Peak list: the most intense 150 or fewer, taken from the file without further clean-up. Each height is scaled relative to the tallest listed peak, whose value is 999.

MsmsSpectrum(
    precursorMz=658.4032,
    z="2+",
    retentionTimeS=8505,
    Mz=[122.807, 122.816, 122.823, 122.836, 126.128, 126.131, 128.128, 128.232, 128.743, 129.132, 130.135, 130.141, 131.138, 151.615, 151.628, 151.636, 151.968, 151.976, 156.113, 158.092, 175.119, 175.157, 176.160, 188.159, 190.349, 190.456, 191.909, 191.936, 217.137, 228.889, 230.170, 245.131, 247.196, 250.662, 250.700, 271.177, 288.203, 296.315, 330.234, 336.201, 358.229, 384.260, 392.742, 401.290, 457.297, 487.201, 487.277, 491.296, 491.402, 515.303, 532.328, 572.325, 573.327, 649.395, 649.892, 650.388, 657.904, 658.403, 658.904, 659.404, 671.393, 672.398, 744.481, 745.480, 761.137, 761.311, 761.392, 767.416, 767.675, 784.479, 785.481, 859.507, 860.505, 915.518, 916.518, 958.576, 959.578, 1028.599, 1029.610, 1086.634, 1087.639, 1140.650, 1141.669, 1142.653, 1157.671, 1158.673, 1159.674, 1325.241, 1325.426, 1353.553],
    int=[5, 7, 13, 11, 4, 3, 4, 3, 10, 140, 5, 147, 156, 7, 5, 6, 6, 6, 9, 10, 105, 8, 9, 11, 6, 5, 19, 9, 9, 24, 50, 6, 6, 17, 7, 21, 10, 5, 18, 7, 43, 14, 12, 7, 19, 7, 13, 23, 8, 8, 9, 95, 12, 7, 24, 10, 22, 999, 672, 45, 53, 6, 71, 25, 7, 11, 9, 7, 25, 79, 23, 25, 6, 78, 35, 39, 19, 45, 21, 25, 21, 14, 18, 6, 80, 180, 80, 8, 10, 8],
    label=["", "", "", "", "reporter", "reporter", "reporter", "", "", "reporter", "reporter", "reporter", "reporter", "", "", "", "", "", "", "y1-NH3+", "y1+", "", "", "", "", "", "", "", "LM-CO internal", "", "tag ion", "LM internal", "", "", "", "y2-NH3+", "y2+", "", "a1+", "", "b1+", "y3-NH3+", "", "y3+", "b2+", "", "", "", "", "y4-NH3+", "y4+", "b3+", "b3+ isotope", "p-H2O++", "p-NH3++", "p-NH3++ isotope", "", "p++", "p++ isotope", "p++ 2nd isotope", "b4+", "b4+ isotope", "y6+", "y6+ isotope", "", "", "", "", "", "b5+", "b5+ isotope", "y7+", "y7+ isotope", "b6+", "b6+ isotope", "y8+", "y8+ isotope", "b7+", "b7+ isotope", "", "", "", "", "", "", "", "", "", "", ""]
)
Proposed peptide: (+229.16)-QVDVLMLLR (99%)
PTMs: a TMT 6/10/11-plex tag on the N-terminus; Chemical formula: C56[13C]4H107N14[15N]O15S; Explained intensity: 79%; Bonds covered: 8 of 8; From protein: Aspartate carbamoyltransferase (pyrB, A0AAC9LZZ2); Species: Lacticaseibacillus rhamnosus; Measured neutral mass: 1314.792 Da; Residues whose order the peaks leave open: none

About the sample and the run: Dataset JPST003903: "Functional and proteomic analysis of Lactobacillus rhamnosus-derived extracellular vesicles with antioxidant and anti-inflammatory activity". Source organism: Lacticaseibacillus rhamnosus. The study compares the proteomes of naturally secreted extracellular vesicles (EVs) and artificially generated cell-derived vesicles (CDVs) from a water kefir isolate of Lactobacillus rhamnosus. The vesicle types were also compared in antioxidant and anti-inflammatory cell assays. Six samples were TMT 6-plex labelled and pooled into one LC-MS/MS run. Sample details: strain: BS-Pro-8 (KCTC 15876BP); material: bacterial vesicles (extracellular vesicles and cell-derived vesicles, pooled); method: TMT 6-plex, nano-LC C18, Orbitrap Exploris 480; tmt channels: extracellular vesicles and cell-derived vesicles. Digest: trypsin. Ion dissociation was performed by HCD.